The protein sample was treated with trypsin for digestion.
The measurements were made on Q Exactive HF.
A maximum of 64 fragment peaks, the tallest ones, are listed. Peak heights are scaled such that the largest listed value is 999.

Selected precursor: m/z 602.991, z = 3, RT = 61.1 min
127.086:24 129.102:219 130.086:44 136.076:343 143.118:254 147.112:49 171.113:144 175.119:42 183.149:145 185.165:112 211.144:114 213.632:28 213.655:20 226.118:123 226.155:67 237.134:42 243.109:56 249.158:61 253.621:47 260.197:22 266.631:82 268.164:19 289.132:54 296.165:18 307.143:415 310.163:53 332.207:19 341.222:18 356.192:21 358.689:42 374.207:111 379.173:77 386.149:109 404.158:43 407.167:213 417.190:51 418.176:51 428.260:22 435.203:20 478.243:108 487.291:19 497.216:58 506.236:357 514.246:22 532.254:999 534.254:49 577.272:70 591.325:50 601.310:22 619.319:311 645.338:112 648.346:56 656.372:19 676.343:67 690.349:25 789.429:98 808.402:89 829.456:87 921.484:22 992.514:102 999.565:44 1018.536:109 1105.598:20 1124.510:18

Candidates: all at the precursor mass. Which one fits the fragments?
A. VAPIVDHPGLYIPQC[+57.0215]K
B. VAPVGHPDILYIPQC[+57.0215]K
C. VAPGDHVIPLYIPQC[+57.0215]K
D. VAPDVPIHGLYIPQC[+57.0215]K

C.

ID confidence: high
Interpreted peaks:
147.112: y1 +K
307.143: y2 +C[+57.0215]
435.203: y3 +Q
532.254: y4 +P
266.631: y4 2+
645.338: y5 +I
808.402: y6 +Y
921.484: y7 +L
1018.536: y8 +P
171.113: b2 +VA
268.164: b3 +P
577.272: b6 +GDH
676.343: b7 +V
789.429: b8 +I
999.565: b10 +PL
129.102: y1-H2O
130.086: y1-NH3
289.132: y2-H2O
417.190: y3-H2O
418.176: y3-NH3
514.246: y4-H2O
143.118: a2
648.346: a7
183.149: internal IP-CO
211.144: internal IP
226.118: internal PQ
237.134: internal HV
374.207: internal PLY
386.149: internal PQC[+57.0215]
407.167: internal PGDH
487.291: internal IPLY
506.236: internal PGDHV
619.319: internal PGDHVI
136.076: immonium Y